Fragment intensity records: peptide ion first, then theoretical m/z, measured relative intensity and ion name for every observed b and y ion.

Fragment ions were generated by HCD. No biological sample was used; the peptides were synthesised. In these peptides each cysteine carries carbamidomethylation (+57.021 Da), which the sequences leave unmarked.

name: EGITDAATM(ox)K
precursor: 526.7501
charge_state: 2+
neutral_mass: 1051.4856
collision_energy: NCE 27
masses: [147.113, 187.071, 294.148, 300.155, 377.176, 395.196, 401.203, 433.718, 462.229, 466.233, 516.230, 537.270, 652.297, 753.345, 866.429, 923.450]
heights: [90, 420, 160, 200, 400, 370, 70, 120, 10, 440, 20, 679, 809, 999, 60, 40]
ion: ["y1", "b2", "y2", "b3", "y7^2", "y3", "b4", "y8^2", "y9^2", "y4", "b5", "y5", "y6", "y7", "y8", "y9"]

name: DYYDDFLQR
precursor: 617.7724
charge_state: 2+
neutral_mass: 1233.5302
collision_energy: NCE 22
masses: [175.119, 279.098, 303.178, 416.262, 442.161, 478.727, 557.188, 560.259, 563.330, 678.357, 793.384, 819.283, 932.367, 956.447]
heights: [114, 671, 128, 143, 114, 371, 57, 43, 100, 271, 685, 57, 57, 999]
ion: ["y1", "b2", "y2", "y3", "b3", "y7^2", "b4", "y8^2", "y4", "y5", "y6", "b6", "b7", "y7"]

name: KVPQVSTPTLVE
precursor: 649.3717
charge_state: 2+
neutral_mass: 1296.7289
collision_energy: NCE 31
masses: [148.060, 228.171, 247.129, 325.223, 360.213, 419.245, 453.282, 461.261, 469.769, 526.311, 552.350, 558.313, 575.845, 639.382, 659.361, 740.430, 746.393, 938.531, 973.520, 1051.615, 1070.573, 1150.683]
heights: [440, 160, 729, 10, 30, 20, 50, 60, 100, 150, 110, 170, 70, 40, 30, 220, 10, 519, 100, 999, 80, 100]
ion: ["y1", "b2", "y2", "b3", "y3", "b8^2", "b4", "y4", "b9^2", "b10^2", "b5", "y5", "b11^2", "b6", "y6", "b7", "y7", "b9", "y9", "b10", "y10", "b11"]

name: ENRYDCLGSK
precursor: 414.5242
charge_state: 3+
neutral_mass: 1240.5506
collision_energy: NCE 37
masses: [147.113, 234.145, 291.166, 340.158, 400.194, 404.250, 556.761, 563.257, 564.281, 678.284, 679.308, 838.315]
heights: [529, 430, 999, 20, 50, 270, 10, 30, 70, 170, 70, 20]
ion: ["y1", "y2", "y3", "y6^2", "b3", "y4", "y9^2", "b4", "y5", "b5", "y6", "b6"]

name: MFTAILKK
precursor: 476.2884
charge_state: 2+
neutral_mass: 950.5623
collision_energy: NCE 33
masses: [147.113, 275.208, 279.116, 337.234, 380.164, 388.292, 410.768, 451.201, 501.376, 572.413, 673.461, 820.529]
heights: [330, 320, 240, 30, 80, 260, 70, 20, 150, 280, 999, 500]
ion: ["y1", "y2", "b2", "y6^2", "b3", "y3", "y7^2", "b4", "y4", "y5", "y6", "y7"]

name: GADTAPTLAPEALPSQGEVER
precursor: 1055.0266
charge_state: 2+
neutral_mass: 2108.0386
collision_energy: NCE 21
masses: [175.119, 244.093, 304.162, 345.140, 403.230, 416.178, 513.230, 589.294, 614.278, 656.331, 717.353, 727.362, 798.399, 804.385, 847.441, 882.960, 901.437, 933.484, 1014.521, 1024.495, 1085.559, 1095.532, 1208.616, 1214.601, 1311.654, 1382.691, 1495.775, 1520.759, 1596.823, 1693.875, 1706.823]
heights: [30, 10, 20, 30, 20, 260, 10, 40, 30, 10, 10, 290, 639, 20, 679, 70, 509, 20, 110, 20, 50, 50, 210, 20, 999, 420, 40, 10, 10, 260, 10]
ion: ["y1", "b3", "y2", "b4", "y3", "b5", "b6", "y5", "b7", "y12^2", "y6", "b8", "b9", "y7", "y16^2", "y17^2", "y8", "y18^2", "y9", "b11", "y10", "b12", "b13", "y11", "y12", "y13", "y14", "b16", "y15", "y16", "b18"]